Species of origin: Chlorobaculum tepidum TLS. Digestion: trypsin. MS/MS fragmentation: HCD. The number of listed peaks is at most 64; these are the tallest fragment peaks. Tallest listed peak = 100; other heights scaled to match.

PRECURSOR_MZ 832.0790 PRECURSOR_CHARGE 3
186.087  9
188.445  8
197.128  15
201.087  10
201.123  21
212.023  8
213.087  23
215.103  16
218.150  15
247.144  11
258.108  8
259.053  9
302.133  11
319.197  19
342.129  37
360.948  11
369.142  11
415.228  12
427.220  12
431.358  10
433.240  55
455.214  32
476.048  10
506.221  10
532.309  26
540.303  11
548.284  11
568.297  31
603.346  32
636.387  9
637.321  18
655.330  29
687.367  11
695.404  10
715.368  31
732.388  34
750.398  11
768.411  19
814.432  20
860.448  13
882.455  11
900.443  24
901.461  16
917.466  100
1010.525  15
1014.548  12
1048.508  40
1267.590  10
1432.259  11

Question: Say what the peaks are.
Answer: [(917.466, "y9"), (433.240, "y4"), (1048.508, "y10"), (342.129, "int. PDE"), (732.388, "y7"), (455.214, "int. PDEL"), (603.346, "y6"), (715.368, "y7-NH3"), (568.297, "int. PDELL"), (655.330, "b6"), (532.309, "y5"), (900.443, "y9-NH3"), (213.087, "int. PD"), (201.123, "b2"), (319.197, "y3"), (768.411, "b7"), (637.321, "b6-H2O"), (215.103, "int. VD"), (218.150, "y2"), (860.448, "y8"), (415.228, "y4-H2O"), (1014.548, "b9"), (750.398, "b7-H2O"), (302.133, "int. VDS"), (247.144, "int. FV"), (201.087, "int. EA"), (186.087, "int. GQ"), (258.108, "int. QE")]

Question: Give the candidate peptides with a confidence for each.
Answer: LSPDELLFVVDSMMGQEAVNTAK - 99%

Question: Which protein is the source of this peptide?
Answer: Signal recognition particle protein (ffh, Q8KD87), residues 211 to 233.